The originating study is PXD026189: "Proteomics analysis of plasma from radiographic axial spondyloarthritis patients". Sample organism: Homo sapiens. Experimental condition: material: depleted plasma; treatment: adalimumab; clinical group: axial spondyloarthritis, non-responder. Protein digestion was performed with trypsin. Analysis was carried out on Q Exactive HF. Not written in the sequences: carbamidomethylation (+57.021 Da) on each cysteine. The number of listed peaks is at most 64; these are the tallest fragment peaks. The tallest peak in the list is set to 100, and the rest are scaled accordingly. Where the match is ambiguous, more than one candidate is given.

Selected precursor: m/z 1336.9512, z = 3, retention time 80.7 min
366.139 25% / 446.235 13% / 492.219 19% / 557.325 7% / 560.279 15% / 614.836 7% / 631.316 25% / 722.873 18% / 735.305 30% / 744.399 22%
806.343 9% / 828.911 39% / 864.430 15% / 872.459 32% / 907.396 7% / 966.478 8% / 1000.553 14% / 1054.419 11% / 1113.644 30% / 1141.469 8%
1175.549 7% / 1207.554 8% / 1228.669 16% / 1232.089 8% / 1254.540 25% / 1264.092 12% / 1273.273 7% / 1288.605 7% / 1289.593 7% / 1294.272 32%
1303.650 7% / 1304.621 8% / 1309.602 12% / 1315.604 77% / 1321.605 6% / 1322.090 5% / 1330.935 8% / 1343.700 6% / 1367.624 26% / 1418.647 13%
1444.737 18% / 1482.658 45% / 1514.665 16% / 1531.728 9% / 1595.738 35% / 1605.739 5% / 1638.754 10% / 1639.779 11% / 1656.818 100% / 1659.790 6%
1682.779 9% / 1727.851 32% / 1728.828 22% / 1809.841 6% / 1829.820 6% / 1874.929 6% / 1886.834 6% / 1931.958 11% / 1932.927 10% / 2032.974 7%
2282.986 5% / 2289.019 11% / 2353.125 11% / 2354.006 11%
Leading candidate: YRGDQDATM[Oxidation]SILDISMM[Dioxidation]TGFAPDTDDLKQLANGVDR [possible, 50%]; or YRGDQDATM[Oxidation]SILDISM[Dioxidation]MTGFAPDTDDLKQLANGVDR [unlikely, 35%]
The doubt is over which residue is modified.
Source protein: Complement C3 (C3, P01024) | Taxon: Homo sapiens
Fragment assignments, assuming the first: y15+ = 1656.818, b13+ = 1482.658, y15++ = 828.911, b14+ = 1595.738, y16+ = 1727.851, y8+ = 872.459, b6+ = 735.305, y10+ = 1113.644, b12+ = 1367.624, y6+ = 631.316, b11+ = 1254.540, y7+ = 744.399, b4+ = 492.219, y13++ = 722.873, y13+ = 1444.737, y11+ = 1228.669, y5+ = 560.279, y16++ = 864.430, y9+ = 1000.553, b13-CH4SO+ = 1418.647, y4+ = 446.235, y23++ = 1264.092, y18+ = 1931.958, b9+ = 1054.419, y15-NH3+ = 1639.779, b21-CH4SO+ = 2289.019, b7+ = 806.343, b15+ = 1682.779, y18++ = 966.478, p-H2O+++ = 1330.935, y22++ = 1207.554, y11++ = 614.836, y10++ = 557.325, b8+ = 907.396, y24++ = 1321.605, y12+ = 1343.700, y17+ = 1874.929